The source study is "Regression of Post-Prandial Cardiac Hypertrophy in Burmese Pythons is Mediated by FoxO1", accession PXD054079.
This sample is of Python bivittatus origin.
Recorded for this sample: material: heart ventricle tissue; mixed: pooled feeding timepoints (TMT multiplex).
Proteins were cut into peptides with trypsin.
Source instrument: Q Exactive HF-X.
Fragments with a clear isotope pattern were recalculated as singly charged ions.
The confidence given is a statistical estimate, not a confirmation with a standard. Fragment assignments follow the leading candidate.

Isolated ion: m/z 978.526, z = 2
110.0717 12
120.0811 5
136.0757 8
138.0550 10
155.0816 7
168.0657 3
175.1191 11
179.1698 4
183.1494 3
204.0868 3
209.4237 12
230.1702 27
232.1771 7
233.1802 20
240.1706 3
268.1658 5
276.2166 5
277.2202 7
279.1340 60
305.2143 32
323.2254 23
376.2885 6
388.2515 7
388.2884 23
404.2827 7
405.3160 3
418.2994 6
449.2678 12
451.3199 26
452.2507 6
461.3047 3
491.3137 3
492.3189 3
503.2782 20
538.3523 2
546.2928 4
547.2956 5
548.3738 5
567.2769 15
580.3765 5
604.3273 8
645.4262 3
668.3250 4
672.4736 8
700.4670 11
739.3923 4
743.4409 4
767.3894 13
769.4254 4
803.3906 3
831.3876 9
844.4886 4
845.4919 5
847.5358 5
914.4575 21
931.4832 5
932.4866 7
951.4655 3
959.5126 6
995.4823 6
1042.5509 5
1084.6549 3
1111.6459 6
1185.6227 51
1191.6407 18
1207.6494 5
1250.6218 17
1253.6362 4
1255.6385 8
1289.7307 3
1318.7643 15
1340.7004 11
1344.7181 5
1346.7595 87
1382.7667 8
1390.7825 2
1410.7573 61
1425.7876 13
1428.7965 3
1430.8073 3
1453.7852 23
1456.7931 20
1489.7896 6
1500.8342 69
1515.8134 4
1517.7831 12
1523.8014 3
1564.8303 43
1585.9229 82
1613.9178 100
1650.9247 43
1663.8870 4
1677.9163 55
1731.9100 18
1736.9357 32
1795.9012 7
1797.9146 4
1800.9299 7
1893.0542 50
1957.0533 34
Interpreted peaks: y2 at 279.1340 | y5 at 546.2928 | b1 at 452.2507 | b2 at 567.2769 | b3 at 668.3250 | b4 at 831.3876 | b6 at 1410.7573 | b8 at 1564.8303 | b9 at 1677.9163 | b2-CH4SO at 503.2782 | b3-CH4SO at 604.3273 | b4-CH4SO at 767.3894 | b5-CH4SO at 914.4575 | b6-CH4SO at 1346.7595 | b7-H2O at 1489.7896 | b8-CH4SO at 1500.8342 | b9-CH4SO at 1613.9178 | a4 at 803.3906 | a6 at 1382.7667 | F immonium at 120.0811 | Y immonium at 136.0757 | tag ion at 305.2143
Best candidate: [TMTpro]-M[Oxidation]DTYFK[TMTpro]PGIPY - 99%
Modified residues: a TMTpro tag on the N-terminus, oxidation on M1 and a TMTpro tag on K6
Formula: C80[13C]14H140N14[15N]4O24S
Backbone bonds with an ion: 7 of 10
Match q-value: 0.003
From protein: Alpha-2-macroglobulin-like (LOC103049361, A0A9F5IN91)
Protein positions: 359-369
Protein's organism: Python bivittatus
Cleavage: one end was not made by the enzyme